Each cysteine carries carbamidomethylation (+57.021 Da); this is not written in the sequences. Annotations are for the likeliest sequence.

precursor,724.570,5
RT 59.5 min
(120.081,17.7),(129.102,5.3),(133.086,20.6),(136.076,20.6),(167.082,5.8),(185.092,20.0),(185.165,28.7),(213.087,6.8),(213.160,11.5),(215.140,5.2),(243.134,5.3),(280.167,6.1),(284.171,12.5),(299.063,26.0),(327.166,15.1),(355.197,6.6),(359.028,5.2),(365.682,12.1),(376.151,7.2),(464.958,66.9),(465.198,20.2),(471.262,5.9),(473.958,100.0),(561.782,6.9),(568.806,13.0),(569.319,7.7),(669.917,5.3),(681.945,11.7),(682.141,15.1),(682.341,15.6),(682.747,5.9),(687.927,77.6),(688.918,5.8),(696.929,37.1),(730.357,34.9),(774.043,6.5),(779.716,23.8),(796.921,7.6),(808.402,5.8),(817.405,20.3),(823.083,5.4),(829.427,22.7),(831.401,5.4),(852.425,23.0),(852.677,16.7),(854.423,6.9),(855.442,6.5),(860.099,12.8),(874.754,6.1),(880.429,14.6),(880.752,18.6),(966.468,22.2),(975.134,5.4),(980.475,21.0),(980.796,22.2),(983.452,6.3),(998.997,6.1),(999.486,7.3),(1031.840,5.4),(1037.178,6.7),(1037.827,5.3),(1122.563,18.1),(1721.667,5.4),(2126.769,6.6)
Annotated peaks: 284.17 y2 +HK | 730.36 y6 | 365.68 y6++ | 829.43 y7 +V | 980.48 y27+++ | 1037.18 y29+++ +GI | 682.14 y32^5 +PSL | 213.16 b2 +VL | 129.10 y1-H2O | 185.17 a2 | 120.08 F immonium | 682.34 y32^5 13C
Call: VLPSLGISN(+0.98)VFTSHADLSGISNHSNIQVSEMVHK [15%]; else VLPSLGISNVFTSHADLSGISN(+0.98)HSNIQVSEMVHK [15%]; else VLPSLGISNVFTSHADLSGISNHSN(+0.98)IQVSEMVHK [15%]; else VLPSLGISNVFTSHADLSGISNHSNIQ(+0.98)VSEMVHK [10%]
Positional isomers that this scan does not fully resolve.

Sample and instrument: Material from Homo sapiens was analysed. Peptides were generated by digestion with trypsin. Fragmentation technique: HCD.